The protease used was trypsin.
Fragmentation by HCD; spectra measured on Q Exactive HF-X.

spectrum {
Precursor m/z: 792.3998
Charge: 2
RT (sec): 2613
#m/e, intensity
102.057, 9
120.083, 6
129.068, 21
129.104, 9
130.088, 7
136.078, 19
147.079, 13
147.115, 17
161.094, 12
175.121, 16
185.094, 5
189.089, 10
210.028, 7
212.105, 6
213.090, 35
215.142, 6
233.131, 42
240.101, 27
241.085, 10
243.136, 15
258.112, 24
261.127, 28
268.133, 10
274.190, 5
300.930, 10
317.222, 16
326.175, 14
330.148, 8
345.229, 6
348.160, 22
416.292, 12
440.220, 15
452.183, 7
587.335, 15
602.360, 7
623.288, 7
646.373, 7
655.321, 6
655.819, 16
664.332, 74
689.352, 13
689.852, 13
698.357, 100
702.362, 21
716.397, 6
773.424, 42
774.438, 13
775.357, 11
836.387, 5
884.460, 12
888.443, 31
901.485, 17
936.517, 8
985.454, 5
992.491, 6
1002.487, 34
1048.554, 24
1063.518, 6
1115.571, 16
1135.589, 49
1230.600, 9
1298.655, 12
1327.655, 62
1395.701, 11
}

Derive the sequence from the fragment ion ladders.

The precursor ion (m/z 792.3998, charge 2+) has a neutral mass of 1582.785 Da.

y series read C-terminus first; origin at water plus a proton (19.018):
y1 147.115: +128.097 = K
y3 317.222: +170.107 = possibly A + V, or G + L/I
y4 416.292: +99.070 = V
y? 602.360: +186.068 = possibly W, or A + D, or E + G
y? 716.397: +114.037 = N
y? 773.424: +57.027 = G
y? 901.485: +128.061 = Q
y? 1048.554: +147.069 = F
y? 1135.589: +87.035 = S
y? 1298.655: +163.066 = Y
y? 1395.701: +97.046 = P
Final y -> MH+: 188.09 = possibly S + T

Combined: <gap 188.09>PYSFQGN<gap 186.068>V<gap 170.107>K. These steps give only the mass of each gap.

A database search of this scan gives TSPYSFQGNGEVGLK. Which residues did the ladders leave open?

- TS: calculated 188.080, observed 188.09
- GE: calculated 186.064, observed 186.068
- GL: calculated 170.106, observed 170.107
The whole peptide comes to 1582.763 Da, against 1582.785 measured.

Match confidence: 99%
Marked peaks:
102.06  E immonium
120.08  F immonium
129.10  y(1)-H2O
130.09  y(1)-NH3
136.08  Y immonium
147.12  y(1)
161.09  a(2)
189.09  b(2)
268.13  b(3)-H2O
317.22  y(3)
330.15  internal SPY-H2O
348.16  internal SPY
416.29  y(4)
602.36  y(6)
623.29  internal PYSFQ
689.35  y(13)-H2O^2+
689.85  y(13)-H2O^2+ isotope
698.36  y(13)^2+
716.40  y(7)
773.42  y(8)
884.46  y(9)-NH3
901.49  y(9)
1048.55  y(10)
1135.59  y(11)
1298.66  y(12)
1395.70  y(13)